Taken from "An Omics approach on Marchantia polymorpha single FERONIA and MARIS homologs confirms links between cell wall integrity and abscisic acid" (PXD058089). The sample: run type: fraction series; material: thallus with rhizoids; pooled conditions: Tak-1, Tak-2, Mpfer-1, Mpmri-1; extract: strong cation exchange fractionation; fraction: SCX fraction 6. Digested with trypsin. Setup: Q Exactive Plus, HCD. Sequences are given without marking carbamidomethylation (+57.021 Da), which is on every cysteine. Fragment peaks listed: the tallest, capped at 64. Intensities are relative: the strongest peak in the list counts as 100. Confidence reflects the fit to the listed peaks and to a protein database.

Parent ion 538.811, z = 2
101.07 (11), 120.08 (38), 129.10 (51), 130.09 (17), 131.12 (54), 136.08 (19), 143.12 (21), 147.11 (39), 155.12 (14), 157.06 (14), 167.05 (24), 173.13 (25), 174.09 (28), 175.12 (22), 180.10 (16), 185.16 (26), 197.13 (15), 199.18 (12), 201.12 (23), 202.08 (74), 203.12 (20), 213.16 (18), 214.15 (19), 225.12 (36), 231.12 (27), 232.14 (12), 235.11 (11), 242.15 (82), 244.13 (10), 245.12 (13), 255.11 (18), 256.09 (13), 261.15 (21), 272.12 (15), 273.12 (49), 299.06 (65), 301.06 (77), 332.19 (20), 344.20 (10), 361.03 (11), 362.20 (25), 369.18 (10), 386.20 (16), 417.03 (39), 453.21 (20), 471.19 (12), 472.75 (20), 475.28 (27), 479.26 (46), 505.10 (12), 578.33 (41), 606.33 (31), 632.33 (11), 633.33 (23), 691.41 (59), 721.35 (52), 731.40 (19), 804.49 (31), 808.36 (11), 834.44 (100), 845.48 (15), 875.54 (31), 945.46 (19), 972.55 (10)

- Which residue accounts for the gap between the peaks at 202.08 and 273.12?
  A gap of 71.04 fits alanine (A), residue mass 71.04.

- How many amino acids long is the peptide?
  The peptide is 10 residues long.

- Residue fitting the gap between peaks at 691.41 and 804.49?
  Here the gap is 113.08, a match for leucine or isoleucine (L/I) with its residue mass of 113.08.

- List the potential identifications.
  NSAILVFANK - firm, 99%

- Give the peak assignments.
  147.11: y_1 +K; 261.15: y_2 +N; 332.19: y_3 +A; 479.26: y_4 +F; 578.33: y_5 +V; 691.41: y_6 +L; 804.49: y_7 +I; 202.08: b_2 +NS; 273.12: b_3 +A; 386.20: b_4 +I; 129.10: y_1-H2O; 130.09: y_1-NH3; 244.13: y_2-NH3; 255.11: b_3-H2O; 256.09: b_3-NH3; 369.18: b_4-NH3; 174.09: a_2; 245.12: a_3; 120.08: Imm-F

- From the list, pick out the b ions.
  b2, b3 and b4.

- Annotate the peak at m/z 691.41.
  Ion y_6 is the peak at m/z 691.41: the last 6 residues (LVFANK), charge 1+.

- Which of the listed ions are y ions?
  y1, y2, y3, y4, y5, y6 and y7.